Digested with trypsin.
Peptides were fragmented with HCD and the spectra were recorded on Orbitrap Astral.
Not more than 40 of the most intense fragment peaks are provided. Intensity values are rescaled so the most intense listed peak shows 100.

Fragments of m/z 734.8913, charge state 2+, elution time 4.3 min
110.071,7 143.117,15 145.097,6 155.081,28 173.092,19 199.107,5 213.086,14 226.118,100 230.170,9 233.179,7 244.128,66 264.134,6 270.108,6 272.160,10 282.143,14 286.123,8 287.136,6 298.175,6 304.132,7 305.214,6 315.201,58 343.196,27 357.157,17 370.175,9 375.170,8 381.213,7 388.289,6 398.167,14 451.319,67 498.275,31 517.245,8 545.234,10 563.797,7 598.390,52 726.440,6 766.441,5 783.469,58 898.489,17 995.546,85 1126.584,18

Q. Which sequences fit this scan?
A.
* ATAVMPDGQFK[TMTpro], probability 99%

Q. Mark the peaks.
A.
* 451.319 = y1
* 598.390 = y2
* 726.440 = y3
* 783.469 = y4
* 898.489 = y5
* 995.546 = y6
* 498.275 = y6++
* 1126.584 = y7
* 563.797 = y7++
* 173.092 = b2
* 244.128 = b3
* 343.196 = b4
* 766.441 = y4-NH3
* 155.081 = b2-H2O
* 226.118 = b3-H2O
* 145.097 = a2
* 315.201 = a4
* 213.086 = int PD
* 270.108 = int PDG
* 272.160 = int TAV
* 398.167 = int PDGQ
* 545.234 = int PDGQF
* 305.214 = tag ion

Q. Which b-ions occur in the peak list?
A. b2, b3 and b4.